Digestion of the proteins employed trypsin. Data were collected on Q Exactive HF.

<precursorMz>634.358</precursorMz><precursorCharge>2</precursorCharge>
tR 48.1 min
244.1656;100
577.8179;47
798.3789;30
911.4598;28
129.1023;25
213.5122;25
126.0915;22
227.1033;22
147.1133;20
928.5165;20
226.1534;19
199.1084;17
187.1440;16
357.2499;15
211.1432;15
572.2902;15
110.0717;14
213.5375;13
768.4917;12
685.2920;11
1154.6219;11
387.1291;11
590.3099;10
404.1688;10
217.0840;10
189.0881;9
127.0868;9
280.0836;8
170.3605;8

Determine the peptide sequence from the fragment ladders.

The precursor, m/z 634.358 with charge state 2+, has neutral mass 1266.701 Da.

The y series is read from the C-terminus and starts from water plus a proton (19.018):
y1 147.1133: +128.0955 = K
y2 244.1656: +97.0523 = P
y3 357.2499: +113.0843 = L/I
y? 768.4917: +411.2418 = residues left unassigned
y? 928.5165: +160.0248 = C(+57.02)
y? 1154.6219: +226.1054 = a gap that may be E + P (this step gives no order)
Interval from the last y ion to the full peptide (MH+): 113.09 = L/I

The b series goes from the N-terminus, and its starting value is a proton (1.007):
b2 211.1432: +210.1359 = a gap that may be L/I + P (this step gives no order)
b? 798.3789: +587.2357 = residues left unassigned
b? 911.4598: +113.0809 = L/I
MH+ - H2O - last b ion: 338.24 = residues left unassigned

Given the precursor mass, the b ion at 211.1432 and the y ion at 1154.6219 break bonds that are 97.05 apart: P
Given the precursor mass, the b ion at 211.1432 and the y ion at 928.5165 break bonds that are 129.06 apart: E
Given the precursor mass, the b ion at 798.3789 and the y ion at 768.4917 break bonds that are 298.15 apart: residues left unassigned

These singly charged ions give only part of the sequence: LPEC(cam)<gap 298.15>LLPK. L is written for L/I.

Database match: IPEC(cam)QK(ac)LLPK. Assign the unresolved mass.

- QK(ac): calculated 298.164, observed 298.15
Total: 1266.701 Da calculated, 1266.701 Da from the precursor.

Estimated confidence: near certain
What each peak is: 126.0915 = imm(K(ac)-NH3); 129.1023 = y_1-H2O+; 147.1133 = y_1+; 199.1084 = internal PE-CO; 211.1432 = b_2+; 226.1534 = y_2-H2O+; 227.1033 = internal PE; 244.1656 = y_2+; 357.2499 = y_3+; 387.1291 = internal PEC(cam); 577.8179 = y_9++; 685.2920 = internal PEC(cam)QK(ac); 768.4917 = y_6+; 798.3789 = b_6+; 911.4598 = b_7+; 928.5165 = y_7+; 1154.6219 = y_9+